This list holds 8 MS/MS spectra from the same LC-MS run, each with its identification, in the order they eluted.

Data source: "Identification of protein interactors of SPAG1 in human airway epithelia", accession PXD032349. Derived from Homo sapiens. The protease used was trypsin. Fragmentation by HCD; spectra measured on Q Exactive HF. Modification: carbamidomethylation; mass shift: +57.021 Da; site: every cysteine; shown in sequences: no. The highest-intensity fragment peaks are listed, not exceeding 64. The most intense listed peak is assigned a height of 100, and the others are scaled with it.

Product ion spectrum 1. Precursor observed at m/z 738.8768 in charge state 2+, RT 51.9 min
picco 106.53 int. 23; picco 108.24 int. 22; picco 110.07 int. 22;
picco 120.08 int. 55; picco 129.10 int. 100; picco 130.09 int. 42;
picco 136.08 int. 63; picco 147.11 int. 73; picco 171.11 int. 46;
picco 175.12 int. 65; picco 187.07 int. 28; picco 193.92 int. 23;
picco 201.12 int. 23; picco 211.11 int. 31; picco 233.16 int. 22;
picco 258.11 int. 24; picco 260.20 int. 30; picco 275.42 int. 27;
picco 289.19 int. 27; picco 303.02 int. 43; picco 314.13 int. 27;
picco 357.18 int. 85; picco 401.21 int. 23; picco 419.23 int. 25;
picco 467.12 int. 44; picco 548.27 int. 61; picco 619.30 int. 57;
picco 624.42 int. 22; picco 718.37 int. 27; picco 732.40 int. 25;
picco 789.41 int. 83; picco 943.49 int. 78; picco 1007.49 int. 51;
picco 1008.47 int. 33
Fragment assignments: 147.11 = y1 +K; 289.19 = y3 +AA; 548.27 = y6 +GSD; 619.30 = y7 +A; 732.40 = y8 +I; 789.41 = y9 +G; 1007.49 = y11 +AM(ox); 187.07 = b2 +AD; 357.18 = b4 +IG; 129.10 = y1-H2O; 130.09 = y1-NH3; 201.12 = y2-NH3; 943.49 = y11-CH4SO; 258.11 = internal-DAA
Call: ADIGIAM(ox)GIAGSDAAK - 90%
Precursor mass error: +6.8 ppm; Cleavages seen: 9 of 15

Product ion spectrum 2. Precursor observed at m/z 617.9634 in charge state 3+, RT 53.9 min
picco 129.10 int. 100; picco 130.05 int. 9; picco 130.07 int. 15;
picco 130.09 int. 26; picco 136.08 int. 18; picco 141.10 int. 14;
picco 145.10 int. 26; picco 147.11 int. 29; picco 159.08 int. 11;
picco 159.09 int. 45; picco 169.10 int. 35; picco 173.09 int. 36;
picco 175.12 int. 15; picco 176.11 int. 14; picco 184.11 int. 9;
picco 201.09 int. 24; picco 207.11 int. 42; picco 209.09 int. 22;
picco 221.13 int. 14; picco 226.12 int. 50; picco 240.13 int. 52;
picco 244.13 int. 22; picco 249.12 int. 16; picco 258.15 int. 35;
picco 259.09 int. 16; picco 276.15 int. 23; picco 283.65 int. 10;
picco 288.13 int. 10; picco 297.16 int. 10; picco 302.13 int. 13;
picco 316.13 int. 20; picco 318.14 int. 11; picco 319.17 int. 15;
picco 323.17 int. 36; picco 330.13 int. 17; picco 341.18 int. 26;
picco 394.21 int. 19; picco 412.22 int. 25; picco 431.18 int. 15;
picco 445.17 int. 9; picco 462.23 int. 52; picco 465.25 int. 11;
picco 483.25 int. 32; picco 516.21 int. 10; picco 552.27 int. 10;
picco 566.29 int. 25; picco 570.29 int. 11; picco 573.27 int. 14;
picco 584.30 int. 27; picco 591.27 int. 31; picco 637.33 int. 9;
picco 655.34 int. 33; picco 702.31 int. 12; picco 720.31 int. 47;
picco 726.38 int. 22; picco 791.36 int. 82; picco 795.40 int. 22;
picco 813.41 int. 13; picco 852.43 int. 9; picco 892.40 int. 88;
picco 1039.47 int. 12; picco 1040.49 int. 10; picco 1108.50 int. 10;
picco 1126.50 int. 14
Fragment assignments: 147.11 = y1 +K; 276.15 = y2 +E; 462.23 = y3 +W; 591.27 = y4 +E; 720.31 = y5 +E; 791.36 = y6 +A; 892.40 = y7 +T; 1039.47 = y8 +F; 1126.50 = y9 +S; 244.13 = b2 +DK; 341.18 = b3 +P; 412.22 = b4 +A; 483.25 = b5 +A; 584.30 = b6 +T; 655.34 = b7 +A; 726.38 = b8 +A; 813.41 = b9 +S; 129.10 = y1-H2O; 130.09 = y1-NH3; 258.15 = y2-H2O; 573.27 = y4-H2O; 702.31 = y5-H2O; 1108.50 = y9-H2O; 226.12 = b2-H2O; 323.17 = b3-H2O; 394.21 = b4-H2O; 465.25 = b5-H2O; 566.29 = b6-H2O; 283.65 = b6-H2O 2+; 637.33 = b7-H2O; 319.17 = b7-H2O 2+; 795.40 = b9-H2O; 141.10 = internal-PA-CO; 145.10 = internal-AT-CO; 169.10 = internal-PA; 173.09 = internal-AT; 201.09 = internal-AE; 221.13 = internal-FT-CO; 240.13 = internal-PAA; 249.12 = internal-FT; 259.09 = internal-EE; 288.13 = internal-EW-CO; 302.13 = internal-TAE; 316.13 = internal-EW; 330.13 = internal-AEE; 431.18 = internal-TAEE; 445.17 = internal-EEW; 516.21 = internal-AEEW; 159.09 = immonium W
Call: DKPAATAASFTAEEWEK - 99%
Precursor mass error: -0.2 ppm; Cleavages seen: 15 of 16

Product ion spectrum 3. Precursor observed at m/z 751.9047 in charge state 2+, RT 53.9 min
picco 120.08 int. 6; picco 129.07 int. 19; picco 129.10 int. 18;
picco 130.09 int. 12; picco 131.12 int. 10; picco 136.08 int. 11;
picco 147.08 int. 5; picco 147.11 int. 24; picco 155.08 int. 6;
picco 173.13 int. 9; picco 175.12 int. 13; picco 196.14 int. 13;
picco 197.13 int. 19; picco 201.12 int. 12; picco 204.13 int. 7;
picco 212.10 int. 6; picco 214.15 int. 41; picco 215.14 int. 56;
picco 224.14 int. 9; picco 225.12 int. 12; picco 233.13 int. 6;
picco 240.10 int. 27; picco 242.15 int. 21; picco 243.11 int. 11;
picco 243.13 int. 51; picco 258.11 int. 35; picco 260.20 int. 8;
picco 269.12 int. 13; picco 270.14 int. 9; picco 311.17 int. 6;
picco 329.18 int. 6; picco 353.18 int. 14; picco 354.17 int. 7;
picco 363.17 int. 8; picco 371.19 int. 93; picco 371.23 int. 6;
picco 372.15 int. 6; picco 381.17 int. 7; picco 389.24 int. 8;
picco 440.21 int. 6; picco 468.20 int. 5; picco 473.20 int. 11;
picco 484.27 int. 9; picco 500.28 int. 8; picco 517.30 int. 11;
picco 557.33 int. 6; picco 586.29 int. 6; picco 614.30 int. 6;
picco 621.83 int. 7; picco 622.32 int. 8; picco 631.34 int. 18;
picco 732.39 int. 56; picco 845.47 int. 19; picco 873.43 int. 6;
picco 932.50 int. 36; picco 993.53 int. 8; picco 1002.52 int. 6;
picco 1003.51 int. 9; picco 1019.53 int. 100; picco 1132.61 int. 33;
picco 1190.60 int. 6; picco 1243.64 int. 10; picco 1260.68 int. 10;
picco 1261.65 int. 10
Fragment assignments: 147.11 = y1 +K; 260.20 = y2 +L; 389.24 = y3 +E; 517.30 = y4 +Q; 631.34 = y5 +N; 732.39 = y6 +T; 845.47 = y7 +I; 932.50 = y8 +S; 1019.53 = y9 +S; 1132.61 = y10 +I; 1260.68 = y11 +Q; 243.13 = b2 +IE; 371.19 = b3 +Q; 484.27 = b4 +I; 129.10 = y1-H2O; 130.09 = y1-NH3; 371.23 = y3-H2O; 500.28 = y4-NH3; 1002.52 = y9-NH3; 1243.64 = y11-NH3; 621.83 = y11-H2O 2+; 622.32 = y11-NH3 2+; 225.12 = b2-H2O; 353.18 = b3-H2O; 354.17 = b3-NH3; 215.14 = a2; 173.13 = internal-IS-CO; 201.12 = internal-IS; 214.15 = internal-QI-CO; 240.10 = internal-EQ-H2O; 242.15 = internal-QI; 243.11 = internal-NQ; 258.11 = internal-EQ; 372.15 = internal-NQE; 473.20 = internal-TNQE
Call: IEQISSITNQELK - 99%
Precursor mass error: -2.6 ppm; Cleavages seen: 11 of 12

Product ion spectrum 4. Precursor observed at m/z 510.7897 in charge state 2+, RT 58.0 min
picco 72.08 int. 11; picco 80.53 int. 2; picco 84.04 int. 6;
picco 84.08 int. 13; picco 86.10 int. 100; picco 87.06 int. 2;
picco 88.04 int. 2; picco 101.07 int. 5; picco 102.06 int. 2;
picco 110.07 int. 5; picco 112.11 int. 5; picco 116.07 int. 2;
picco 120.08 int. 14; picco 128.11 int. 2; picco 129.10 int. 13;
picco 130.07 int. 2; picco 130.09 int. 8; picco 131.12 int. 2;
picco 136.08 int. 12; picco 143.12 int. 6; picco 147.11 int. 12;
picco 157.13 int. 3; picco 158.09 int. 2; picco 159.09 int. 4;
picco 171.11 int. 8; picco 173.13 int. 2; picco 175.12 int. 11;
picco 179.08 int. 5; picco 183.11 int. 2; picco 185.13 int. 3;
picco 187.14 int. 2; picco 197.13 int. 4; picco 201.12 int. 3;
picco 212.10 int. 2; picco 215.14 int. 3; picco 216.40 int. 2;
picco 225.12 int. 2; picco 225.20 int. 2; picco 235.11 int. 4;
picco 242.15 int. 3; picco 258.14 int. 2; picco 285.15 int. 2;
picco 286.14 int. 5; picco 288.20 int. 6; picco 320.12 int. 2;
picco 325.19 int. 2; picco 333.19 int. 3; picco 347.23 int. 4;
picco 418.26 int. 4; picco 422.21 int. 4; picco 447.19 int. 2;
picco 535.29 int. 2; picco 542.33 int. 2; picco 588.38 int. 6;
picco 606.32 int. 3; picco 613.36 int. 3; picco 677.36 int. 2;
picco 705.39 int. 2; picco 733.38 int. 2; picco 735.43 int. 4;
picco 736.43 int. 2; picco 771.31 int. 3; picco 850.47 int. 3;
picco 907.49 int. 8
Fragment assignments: 147.11 = y1 +K; 347.23 = y3 +TV; 418.26 = y4 +A; 588.38 = y6 +GL; 735.43 = y7 +F; 850.47 = y8 +D; 907.49 = y9 +G; 171.11 = b2 +IG; 286.14 = b3 +D; 129.10 = y1-H2O; 130.09 = y1-NH3; 143.12 = a2; 258.14 = a3; 157.13 = internal-LA-CO; 173.13 = internal-TV-CO; 183.11 = internal-TV-H2O; 185.13 = internal-LA; 201.12 = internal-TV; 242.15 = internal-GLA; 320.12 = internal-GDF; 72.08 = immonium V; 84.08 = immonium K-NH3; 86.10 = immonium L/I; 88.04 = immonium D; 120.08 = immonium F
Call: IGDFGLATVK - 99%
Precursor mass error: -0.3 ppm; Cleavages seen: 7 of 9

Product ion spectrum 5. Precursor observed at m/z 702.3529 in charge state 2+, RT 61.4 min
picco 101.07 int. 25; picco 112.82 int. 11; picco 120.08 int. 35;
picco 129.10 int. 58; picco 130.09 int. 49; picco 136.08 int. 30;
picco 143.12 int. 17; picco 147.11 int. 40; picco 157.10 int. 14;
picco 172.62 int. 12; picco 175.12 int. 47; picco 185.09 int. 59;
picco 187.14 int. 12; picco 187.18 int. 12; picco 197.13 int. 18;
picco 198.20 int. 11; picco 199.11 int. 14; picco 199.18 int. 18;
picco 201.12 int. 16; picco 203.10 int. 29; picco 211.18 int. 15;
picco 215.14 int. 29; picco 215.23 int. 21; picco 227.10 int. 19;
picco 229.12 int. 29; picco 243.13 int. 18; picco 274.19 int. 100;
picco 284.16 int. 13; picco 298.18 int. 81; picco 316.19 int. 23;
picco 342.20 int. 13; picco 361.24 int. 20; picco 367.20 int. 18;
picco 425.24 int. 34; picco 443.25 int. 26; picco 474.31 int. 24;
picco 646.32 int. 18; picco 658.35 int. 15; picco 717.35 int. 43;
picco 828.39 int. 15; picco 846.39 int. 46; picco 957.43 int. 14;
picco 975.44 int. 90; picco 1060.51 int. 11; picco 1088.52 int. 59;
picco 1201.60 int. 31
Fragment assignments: 175.12 = y1 +R; 274.19 = y2 +V; 646.32 = y5 +QED; 717.35 = y6 +A; 846.39 = y7 +E; 975.44 = y8 +E; 1088.52 = y9 +L; 1201.60 = y10 +L; 203.10 = b2 +TT; 316.19 = b3 +L; 828.39 = y7-H2O; 957.43 = y8-H2O; 185.09 = b2-H2O; 298.18 = b3-H2O; 187.14 = internal-TL-CO; 197.13 = internal-TL-H2O; 215.14 = internal-TL; 243.13 = internal-LE; 101.07 = immonium Q
Call: TTLLEEAQEDVR - 99%
Precursor mass error: -2.0 ppm; Cleavages seen: 8 of 11

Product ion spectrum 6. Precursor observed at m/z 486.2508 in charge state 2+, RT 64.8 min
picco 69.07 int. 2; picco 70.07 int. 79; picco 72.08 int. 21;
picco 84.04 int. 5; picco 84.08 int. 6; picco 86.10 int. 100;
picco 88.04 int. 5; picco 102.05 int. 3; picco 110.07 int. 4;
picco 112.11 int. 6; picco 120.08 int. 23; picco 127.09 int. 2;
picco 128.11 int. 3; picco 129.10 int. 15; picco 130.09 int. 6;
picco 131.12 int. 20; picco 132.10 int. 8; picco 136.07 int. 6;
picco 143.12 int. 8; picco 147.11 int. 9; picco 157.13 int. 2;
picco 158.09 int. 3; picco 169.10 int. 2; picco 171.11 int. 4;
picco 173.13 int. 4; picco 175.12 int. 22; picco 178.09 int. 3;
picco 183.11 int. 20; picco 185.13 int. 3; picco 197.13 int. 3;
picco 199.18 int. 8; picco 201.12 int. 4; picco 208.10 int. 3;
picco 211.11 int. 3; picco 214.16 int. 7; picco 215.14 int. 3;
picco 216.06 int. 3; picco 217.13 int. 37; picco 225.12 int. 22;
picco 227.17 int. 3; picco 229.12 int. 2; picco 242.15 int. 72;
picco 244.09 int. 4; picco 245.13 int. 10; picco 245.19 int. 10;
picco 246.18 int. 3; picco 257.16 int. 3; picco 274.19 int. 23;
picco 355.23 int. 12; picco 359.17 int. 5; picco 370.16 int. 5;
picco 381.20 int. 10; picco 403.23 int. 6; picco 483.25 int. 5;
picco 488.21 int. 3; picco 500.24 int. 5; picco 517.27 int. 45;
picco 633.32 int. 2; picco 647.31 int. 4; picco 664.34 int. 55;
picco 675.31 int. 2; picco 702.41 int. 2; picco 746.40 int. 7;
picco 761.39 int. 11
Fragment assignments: 175.12 = y1 +R; 274.19 = y2 +V; 403.23 = y3 +E; 517.27 = y4 +N; 664.34 = y5 +F; 761.39 = y6 +P; 381.20 = y6 2+; 211.11 = b2 +(pyro)-QV; 158.09 = y1-NH3; 257.16 = y2-NH3; 500.24 = y4-NH3; 84.04 = a1; 183.11 = a2; 197.13 = internal-VP; 201.12 = internal-EV-CO; 217.13 = internal-PF-CO; 229.12 = internal-EV; 244.09 = internal-NE; 245.13 = internal-PF; 359.17 = internal-PFN; 488.21 = internal-PFNE; 70.07 = immonium P; 72.08 = immonium V; 102.05 = immonium E; 120.08 = immonium F
Call: (pyro)-QVPFNEVR - 99%
Precursor mass error: -0.2 ppm; Cleavages seen: 6 of 7

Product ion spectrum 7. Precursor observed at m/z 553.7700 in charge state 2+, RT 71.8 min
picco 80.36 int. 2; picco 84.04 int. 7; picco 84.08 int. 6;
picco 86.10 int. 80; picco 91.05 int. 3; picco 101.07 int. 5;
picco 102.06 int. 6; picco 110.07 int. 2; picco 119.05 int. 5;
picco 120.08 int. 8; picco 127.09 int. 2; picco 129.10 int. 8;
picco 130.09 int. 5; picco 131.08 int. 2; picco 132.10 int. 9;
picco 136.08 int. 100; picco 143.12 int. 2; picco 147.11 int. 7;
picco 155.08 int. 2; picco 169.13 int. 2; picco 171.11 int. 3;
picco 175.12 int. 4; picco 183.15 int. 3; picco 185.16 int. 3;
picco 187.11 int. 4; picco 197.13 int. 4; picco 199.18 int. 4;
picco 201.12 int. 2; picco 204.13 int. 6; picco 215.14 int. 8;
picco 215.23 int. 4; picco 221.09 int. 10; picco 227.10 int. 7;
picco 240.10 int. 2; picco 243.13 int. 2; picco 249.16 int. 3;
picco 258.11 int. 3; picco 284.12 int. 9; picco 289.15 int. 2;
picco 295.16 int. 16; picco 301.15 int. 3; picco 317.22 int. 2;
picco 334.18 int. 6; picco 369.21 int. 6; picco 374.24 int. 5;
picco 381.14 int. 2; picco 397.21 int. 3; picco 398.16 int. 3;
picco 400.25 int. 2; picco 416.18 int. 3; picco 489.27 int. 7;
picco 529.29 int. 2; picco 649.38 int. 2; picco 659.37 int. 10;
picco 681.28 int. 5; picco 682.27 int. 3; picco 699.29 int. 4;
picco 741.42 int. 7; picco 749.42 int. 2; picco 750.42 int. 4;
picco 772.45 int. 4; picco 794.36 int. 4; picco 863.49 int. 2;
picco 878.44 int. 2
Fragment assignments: 132.10 = y1 +L; 295.16 = y2 +Y; 258.11 = b2 +QE; 416.18 = b4 +GT; 699.29 = b7 +PEG; 240.10 = b2-H2O; 398.16 = b4-H2O; 681.28 = b7-H2O; 794.36 = b8-H2O; 101.07 = a1; 143.12 = internal-GL-CO; 171.11 = internal-GL; 227.10 = internal-PE; 284.12 = internal-PEG; 334.18 = internal-GLY; 397.21 = internal-PEGL; 84.04 = immonium E-H2O; 86.10 = immonium L/I; 102.06 = immonium E; 136.08 = immonium Y
Call: QEGTPEGLYL - 98%
Precursor mass error: -3.3 ppm; Cleavages seen: 5 of 9

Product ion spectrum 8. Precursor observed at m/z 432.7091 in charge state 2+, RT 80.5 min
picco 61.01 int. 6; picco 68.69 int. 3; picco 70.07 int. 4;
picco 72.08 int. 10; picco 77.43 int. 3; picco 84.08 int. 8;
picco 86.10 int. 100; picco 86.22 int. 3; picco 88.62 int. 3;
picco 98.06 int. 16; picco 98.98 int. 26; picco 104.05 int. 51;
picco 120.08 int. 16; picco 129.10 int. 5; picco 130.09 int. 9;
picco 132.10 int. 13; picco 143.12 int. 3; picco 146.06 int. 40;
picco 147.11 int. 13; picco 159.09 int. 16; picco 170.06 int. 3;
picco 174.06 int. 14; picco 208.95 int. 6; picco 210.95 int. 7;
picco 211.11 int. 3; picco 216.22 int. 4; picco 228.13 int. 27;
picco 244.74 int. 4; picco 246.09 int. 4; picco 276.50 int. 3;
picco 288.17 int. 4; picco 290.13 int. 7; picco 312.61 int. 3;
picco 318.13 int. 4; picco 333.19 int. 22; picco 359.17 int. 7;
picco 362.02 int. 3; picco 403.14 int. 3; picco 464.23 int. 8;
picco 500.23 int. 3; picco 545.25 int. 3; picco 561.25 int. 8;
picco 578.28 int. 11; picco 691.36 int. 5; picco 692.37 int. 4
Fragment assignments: 147.11 = y1 +K; 333.19 = y2 +W; 464.23 = y3 +M; 691.36 = y6 +VGA; 174.06 = b1 +(ac)-M; 129.10 = y1-H2O; 130.09 = y1-NH3; 146.06 = a1; 228.13 = internal-VGA; 359.17 = internal-VGAM; 72.08 = immonium V; 84.08 = immonium K-NH3; 104.05 = immonium M; 159.09 = immonium W
Call: (ac)-MVGAMWK - 95%
Precursor mass error: +0.3 ppm; Cleavages seen: 4 of 6